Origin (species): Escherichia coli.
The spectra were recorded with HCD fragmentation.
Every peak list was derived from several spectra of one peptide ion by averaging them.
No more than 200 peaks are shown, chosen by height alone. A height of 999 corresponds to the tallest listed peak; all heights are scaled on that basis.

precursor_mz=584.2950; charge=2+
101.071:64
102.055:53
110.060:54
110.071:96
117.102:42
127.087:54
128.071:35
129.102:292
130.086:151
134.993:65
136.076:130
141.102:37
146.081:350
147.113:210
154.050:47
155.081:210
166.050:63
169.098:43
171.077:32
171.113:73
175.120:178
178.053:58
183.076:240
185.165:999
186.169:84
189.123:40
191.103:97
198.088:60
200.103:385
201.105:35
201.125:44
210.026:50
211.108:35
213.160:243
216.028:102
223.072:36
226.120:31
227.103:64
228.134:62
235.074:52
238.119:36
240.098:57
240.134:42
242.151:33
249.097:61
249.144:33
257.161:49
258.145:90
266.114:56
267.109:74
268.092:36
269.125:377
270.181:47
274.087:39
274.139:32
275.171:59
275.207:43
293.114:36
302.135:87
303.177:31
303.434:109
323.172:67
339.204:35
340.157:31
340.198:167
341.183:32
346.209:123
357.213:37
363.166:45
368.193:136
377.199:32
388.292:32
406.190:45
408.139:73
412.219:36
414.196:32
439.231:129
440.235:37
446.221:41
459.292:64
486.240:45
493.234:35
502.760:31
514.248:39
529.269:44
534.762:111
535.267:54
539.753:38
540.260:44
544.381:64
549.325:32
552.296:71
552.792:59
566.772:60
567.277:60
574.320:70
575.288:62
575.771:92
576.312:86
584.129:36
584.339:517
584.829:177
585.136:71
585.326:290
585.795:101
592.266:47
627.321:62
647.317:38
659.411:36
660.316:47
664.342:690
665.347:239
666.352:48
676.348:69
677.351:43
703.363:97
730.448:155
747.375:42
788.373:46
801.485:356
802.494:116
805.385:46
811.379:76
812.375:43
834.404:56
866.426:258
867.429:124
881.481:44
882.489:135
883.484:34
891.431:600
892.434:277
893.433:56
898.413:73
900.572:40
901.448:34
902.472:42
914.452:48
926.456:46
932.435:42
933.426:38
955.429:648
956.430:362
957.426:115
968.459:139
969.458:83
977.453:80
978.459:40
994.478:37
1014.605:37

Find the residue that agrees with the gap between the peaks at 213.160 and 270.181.
The step is 57.021; glycine (G) has residue mass 57.021 and matches it.

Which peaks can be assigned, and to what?
- 175.12: y1
- 439.23: y3
- 664.34: y5
- 811.38: y6
- 406.19: y6^2+
- 898.41: y7
- 955.43: y8
- 534.76: y9^2+
- 213.16: b2
- 270.18: b3
- 357.21: b4
- 647.32: y5-NH3
- 747.38: y6-CH4SO
- 834.40: y7-CH4SO
- 891.43: y8-CH4SO
- 502.76: y9-CH4SO^2+
- 339.20: b4-H2O
- 486.24: b5-H2O
- 185.17: a2
- 552.30: parent-CH4SO^2+
- 575.29: parent-H2O^2+
- 240.13: int. IGS-H2O
- 258.15: int. IGS
- 101.07: immonium Q
- 136.08: immonium Y
- 186.17: a2 isotope
- 440.24: y3 isotope
- 535.27: y9^2+ isotope
- 552.79: parent-CH4SO^2+ isotope
- 665.35: y5 isotope
- 666.35: y5 2nd isotope
- 812.38: y6 isotope
- 892.43: y8-CH4SO isotope
- 893.43: y8-CH4SO 2nd isotope
- 956.43: y8 isotope
- 957.43: y8 2nd isotope

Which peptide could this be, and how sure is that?
#1 VIGSM[Oxidation]PQTYR	very high

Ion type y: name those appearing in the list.
y1, y3, y5, y6, y7, y8 and y9.

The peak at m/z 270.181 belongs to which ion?
Peak at m/z 270.181, assigned b3: the first 3 residues (VIG), charge 1+.